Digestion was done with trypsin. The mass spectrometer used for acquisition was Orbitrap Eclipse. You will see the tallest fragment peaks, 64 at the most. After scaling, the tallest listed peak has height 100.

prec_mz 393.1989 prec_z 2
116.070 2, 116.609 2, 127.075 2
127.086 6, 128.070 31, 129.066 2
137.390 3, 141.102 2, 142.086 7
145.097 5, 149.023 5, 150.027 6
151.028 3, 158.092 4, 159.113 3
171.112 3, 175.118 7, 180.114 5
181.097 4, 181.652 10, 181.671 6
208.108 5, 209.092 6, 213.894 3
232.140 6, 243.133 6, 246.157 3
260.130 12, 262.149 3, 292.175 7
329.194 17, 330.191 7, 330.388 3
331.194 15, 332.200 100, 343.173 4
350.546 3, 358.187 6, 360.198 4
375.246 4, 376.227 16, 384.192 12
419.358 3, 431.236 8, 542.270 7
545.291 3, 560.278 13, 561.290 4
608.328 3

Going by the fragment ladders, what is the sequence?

Precursor: m/z 393.1989; charge: 2+; neutral mass: 784.383 Da.

y ladder, read from the C-terminal end, beginning with water plus a proton (19.018):
y1 175.118: +156.100 = R
y2 232.140: +57.022 = G
y3 360.198: +128.058 = Q
y4 431.236: +71.038 = A
y5 560.278: +129.042 = E
Gap from the last y ion to MH+: 225.11 = possibly P + Q

These singly charged ions give only part of the sequence: {225.11}EAQGR.

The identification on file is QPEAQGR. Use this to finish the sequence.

225.11: QP, 225.111 by calculation
Total: 784.383 Da calculated, 784.383 Da from the precursor.

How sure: 99%
Peaks accounted for: 175.118 -> y1+, 232.140 -> y2+, 360.198 -> y3+, 431.236 -> y4+, 560.278 -> y5+, 158.092 -> y1-NH3+, 343.173 -> y3-NH3+, 542.270 -> y5-H2O+, 208.108 -> b2-H2O+, 209.092 -> b2-NH3+, 384.192 -> p-H2O++